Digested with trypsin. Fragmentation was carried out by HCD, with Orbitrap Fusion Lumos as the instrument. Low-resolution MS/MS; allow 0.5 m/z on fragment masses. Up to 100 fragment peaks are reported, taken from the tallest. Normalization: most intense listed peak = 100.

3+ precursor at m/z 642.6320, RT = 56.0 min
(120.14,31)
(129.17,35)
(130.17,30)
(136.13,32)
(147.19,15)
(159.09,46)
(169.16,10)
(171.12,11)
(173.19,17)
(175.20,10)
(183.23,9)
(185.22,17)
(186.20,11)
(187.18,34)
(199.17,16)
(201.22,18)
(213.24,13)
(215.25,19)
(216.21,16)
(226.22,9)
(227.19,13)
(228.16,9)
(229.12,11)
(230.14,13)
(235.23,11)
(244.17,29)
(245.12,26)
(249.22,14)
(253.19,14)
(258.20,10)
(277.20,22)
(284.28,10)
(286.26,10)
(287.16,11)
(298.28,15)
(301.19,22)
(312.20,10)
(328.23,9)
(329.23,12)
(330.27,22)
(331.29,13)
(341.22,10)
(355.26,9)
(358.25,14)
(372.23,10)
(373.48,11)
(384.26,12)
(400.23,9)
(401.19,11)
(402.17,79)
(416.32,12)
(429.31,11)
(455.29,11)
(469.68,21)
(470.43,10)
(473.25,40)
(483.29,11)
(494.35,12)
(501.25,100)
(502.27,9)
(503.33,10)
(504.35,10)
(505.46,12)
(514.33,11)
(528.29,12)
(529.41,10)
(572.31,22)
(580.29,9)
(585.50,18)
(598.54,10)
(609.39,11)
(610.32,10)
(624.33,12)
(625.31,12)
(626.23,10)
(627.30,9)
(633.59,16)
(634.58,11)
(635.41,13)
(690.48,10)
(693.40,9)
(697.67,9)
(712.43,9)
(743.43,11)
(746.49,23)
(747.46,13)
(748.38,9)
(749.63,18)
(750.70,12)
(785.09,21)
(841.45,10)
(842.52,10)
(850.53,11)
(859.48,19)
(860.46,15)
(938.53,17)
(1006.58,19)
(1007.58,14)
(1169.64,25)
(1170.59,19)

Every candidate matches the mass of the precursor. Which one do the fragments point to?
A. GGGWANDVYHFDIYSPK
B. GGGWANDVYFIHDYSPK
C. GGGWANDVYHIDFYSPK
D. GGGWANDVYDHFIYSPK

Answer B: GGGWANDVYFIHDYSPK.

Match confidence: near certain, 99%
Ion assignments: {"immonium F": 120.14, "y1-H2O": 129.17, "immonium Y": 136.13, "y1": 147.19, "immonium W": 159.09, "y2-H2O": 226.22, "y2-NH3": 227.19, "y2": 244.17, "y3": 331.29, "b4": 358.25, "b5": 429.31, "y4": 494.35, "y9++": 585.50, "y5": 609.39, "y6": 746.49, "y6 isotope": 747.46, "y12++": 749.63, "y13++": 785.09, "y7-H2O": 841.45, "y7": 859.48, "y8": 1006.58, "y8 isotope": 1007.58, "y9": 1169.64, "y9 isotope": 1170.59}